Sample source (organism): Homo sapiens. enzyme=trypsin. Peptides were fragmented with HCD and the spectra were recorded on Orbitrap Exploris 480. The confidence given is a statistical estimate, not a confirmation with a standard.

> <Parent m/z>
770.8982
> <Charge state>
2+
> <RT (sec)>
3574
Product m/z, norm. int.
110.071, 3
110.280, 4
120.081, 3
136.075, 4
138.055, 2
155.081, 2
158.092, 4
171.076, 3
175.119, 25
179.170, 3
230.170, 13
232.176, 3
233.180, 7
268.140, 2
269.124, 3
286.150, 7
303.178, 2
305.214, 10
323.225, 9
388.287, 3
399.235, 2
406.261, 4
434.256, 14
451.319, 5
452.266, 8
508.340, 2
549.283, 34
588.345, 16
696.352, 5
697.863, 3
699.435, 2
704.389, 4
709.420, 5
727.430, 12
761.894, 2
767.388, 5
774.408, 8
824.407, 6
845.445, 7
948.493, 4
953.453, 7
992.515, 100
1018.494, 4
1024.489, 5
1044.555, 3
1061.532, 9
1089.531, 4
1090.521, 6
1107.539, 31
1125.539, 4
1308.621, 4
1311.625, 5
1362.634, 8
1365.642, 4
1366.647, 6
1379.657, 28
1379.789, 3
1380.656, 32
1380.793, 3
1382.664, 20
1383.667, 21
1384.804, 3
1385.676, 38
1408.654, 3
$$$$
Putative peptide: (+304.21)-EN(+0.98)FAGEATLQR (confident, 99%)
Elemental formula: C60[13C]7H106N16[15N]2O23
Calculated mass: 1539.7854 Da
Precursor mass error: -2.3 ppm
Matched intensity: 51%
Source protein: Apolipoprotein B-100 (APOB, P04114)
Position in protein: 3548-3558
Species: Homo sapiens
Observed mass: 1539.782 Da
Order taken from the database: none
Fragment ions: 120.081 Imm-F, 158.092 y1-NH3, 175.119 y1, 286.150 y2-NH3, 303.178 y2, 305.214 whole tag, 399.235 y3-NH3, 406.261 a1, 434.256 b1, 549.283 b2, 588.345 y5, 696.352 b3, 761.894 p-H2O++, 767.388 b4, 774.408 y7, 824.407 b5, 845.445 y8, 953.453 b6, 992.515 y9, 1024.489 b7, 1089.531 y10-H2O, 1090.521 y10-NH3, 1107.539 y10, 1125.539 b8